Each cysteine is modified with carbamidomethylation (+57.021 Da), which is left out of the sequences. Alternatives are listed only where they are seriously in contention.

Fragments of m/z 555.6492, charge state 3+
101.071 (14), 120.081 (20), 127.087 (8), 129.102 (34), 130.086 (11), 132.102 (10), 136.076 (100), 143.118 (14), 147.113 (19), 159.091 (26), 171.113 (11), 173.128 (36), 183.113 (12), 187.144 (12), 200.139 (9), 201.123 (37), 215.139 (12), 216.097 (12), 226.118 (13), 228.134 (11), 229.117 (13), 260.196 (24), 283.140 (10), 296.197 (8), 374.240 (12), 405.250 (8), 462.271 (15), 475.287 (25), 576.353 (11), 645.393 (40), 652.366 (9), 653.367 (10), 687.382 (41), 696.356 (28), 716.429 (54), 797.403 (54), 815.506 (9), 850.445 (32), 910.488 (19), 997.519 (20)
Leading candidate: KYLGPQYVAGITNLK
Match confidence: 99%
Mods: none; Share of listed intensity explained: 62%; Bonds covered: 10 of 14; Source protein: Lactotransferrin (LTF, P02788); Position in protein: 680-694; Organism: Homo sapiens; Neutral mass: 1663.926 Da
Marked peaks:
101.071 14 imm. Q
120.081 20 n/a
127.087 8 n/a
129.102 34 y1-H2O+
130.086 11 y1-NH3+
132.102 10 n/a
136.076 100 imm. Y
143.118 14 int LG-CO
147.113 19 y1+
159.091 26 n/a
171.113 11 int LG
173.128 36 n/a
183.113 12 n/a
187.144 12 int IT-CO
200.139 9 int NL-CO
201.123 37 n/a
215.139 12 int IT
216.097 12 int TN
226.118 13 int PQ
228.134 11 int NL
229.117 13 n/a
260.196 24 y2+
283.140 10 int GPQ
296.197 8 n/a
374.240 12 y3+
405.250 8 b3+
462.271 15 b4+
475.287 25 y4+
576.353 11 n/a
645.393 40 y6+
652.366 9 n/a
653.367 10 n/a
687.382 41 b6+
696.356 28 n/a
716.429 54 y7+
797.403 54 n/a
815.506 9 n/a
850.445 32 b7+
910.488 19 n/a
997.519 20 n/a

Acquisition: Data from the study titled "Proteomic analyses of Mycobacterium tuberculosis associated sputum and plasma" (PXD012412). Organisms in this study: Mycobacterium tuberculosis and Homo sapiens. The sample: extract: FASP tryptic digest. The digest was prepared with trypsin. Fragmentation by HCD; spectra measured on Q Exactive.